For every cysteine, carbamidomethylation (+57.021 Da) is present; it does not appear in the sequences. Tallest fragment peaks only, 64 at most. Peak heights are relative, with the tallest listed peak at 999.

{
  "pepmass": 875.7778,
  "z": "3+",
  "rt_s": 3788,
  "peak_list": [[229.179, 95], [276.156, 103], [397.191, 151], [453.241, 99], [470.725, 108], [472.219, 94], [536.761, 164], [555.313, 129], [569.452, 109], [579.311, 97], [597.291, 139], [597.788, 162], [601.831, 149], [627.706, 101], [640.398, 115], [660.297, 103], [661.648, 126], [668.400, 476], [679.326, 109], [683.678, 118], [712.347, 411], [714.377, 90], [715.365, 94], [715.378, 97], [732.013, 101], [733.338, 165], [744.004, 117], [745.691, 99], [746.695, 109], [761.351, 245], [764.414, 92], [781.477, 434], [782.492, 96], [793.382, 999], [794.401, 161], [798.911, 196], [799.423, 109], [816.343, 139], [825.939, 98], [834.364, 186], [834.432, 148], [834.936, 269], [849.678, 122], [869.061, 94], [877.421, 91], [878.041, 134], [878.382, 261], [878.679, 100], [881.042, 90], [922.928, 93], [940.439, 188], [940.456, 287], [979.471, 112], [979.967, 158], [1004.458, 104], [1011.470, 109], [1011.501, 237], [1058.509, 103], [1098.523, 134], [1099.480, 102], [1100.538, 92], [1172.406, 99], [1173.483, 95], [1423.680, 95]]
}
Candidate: ILADAAILSGNYPEVSAFPSFGTER - very likely
Elemental formula: C119H181N29O38
Calculated mass: 2624.3122 Da
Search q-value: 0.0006
Protein match: pyruvate synthase (NEF87_002291, A0ABY6HTW7)
Peak identities: 397.191 [y7²⁺], 470.725 [y8²⁺], 555.313 [b6], 668.400 [b7], 712.347 [y13²⁺], 781.477 [b8], 793.382 [y7], 922.928 [y17²⁺], 940.456 [y8], 979.471 [y18²⁺], 979.967 [y18²⁺ 13C], 1011.501 [y9], 1098.523 [y10], 1423.680 [y13]

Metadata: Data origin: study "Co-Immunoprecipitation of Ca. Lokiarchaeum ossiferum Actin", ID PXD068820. The sample was sourced from Candidatus Lokiarchaeum ossiferum. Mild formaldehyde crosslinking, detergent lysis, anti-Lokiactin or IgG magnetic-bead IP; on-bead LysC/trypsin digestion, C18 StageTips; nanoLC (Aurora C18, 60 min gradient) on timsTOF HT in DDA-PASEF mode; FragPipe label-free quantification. Conditions of this sample: material: formaldehyde-crosslinked cell lysate; treatment: anti-Lokiactin antibody pull-down; extract: immunoprecipitation, on-bead digest. Digested with trypsin. Note that the instrument was timsTOF HT.